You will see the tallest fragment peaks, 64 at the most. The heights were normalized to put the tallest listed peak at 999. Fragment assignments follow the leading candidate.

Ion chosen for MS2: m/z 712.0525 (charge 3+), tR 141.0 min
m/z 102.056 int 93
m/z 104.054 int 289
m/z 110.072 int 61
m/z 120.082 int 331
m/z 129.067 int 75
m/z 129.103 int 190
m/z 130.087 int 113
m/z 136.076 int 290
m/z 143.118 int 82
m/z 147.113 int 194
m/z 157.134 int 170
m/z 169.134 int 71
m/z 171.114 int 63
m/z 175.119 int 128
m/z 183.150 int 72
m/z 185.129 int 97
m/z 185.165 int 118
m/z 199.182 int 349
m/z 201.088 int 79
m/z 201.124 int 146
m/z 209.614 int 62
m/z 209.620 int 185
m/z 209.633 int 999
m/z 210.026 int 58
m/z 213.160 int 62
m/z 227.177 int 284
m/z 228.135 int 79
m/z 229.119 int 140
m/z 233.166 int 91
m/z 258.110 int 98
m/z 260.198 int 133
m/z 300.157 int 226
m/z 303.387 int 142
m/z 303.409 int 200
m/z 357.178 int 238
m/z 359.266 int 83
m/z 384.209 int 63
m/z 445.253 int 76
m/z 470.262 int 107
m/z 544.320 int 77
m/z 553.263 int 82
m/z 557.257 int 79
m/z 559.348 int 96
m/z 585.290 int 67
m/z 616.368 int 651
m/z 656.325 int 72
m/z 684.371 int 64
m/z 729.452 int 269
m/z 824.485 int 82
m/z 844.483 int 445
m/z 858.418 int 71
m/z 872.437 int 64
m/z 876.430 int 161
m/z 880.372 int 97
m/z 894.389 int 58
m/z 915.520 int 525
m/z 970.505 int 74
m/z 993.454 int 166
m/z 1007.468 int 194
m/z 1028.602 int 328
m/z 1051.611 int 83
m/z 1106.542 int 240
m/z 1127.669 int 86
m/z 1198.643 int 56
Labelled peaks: {"147.113": "y1", "260.198": "y2", "359.266": "y3", "559.348": "y5", "616.368": "y6", "729.452": "y7", "844.483": "y8", "915.520": "y9", "1028.602": "y10", "1127.669": "y11", "227.177": "b2", "876.430": "b8", "1007.468": "b9", "1106.542": "b10", "129.103": "y1-H2O", "130.087": "y1-NH3", "858.418": "b8-H2O", "199.182": "a2", "129.067": "AG internal", "143.118": "LG-CO internal", "157.134": "IA-CO internal", "171.114": "LG internal", "185.129": "IA internal", "185.165": "VL-CO internal", "201.088": "AE internal", "201.124": "DL-CO internal", "213.160": "VL internal", "229.119": "DL internal", "258.110": "GAE internal", "300.157": "LAD internal", "357.178": "ADLG internal", "102.056": "E immonium", "104.054": "M immonium", "136.076": "Y immonium"}
Hits:
* IIAGPYC[Carbamidomethyl]TMVLADLGAEVIK (99%)
Calculated mass: 2133.1214 Da; Species: Drosophila melanogaster; Precursor neutral mass: 2133.136 Da

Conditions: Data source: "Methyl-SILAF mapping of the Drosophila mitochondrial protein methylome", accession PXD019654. Sample origin: Drosophila melanogaster. Peptides were produced with trypsin as the protease. Fragmentation by HCD.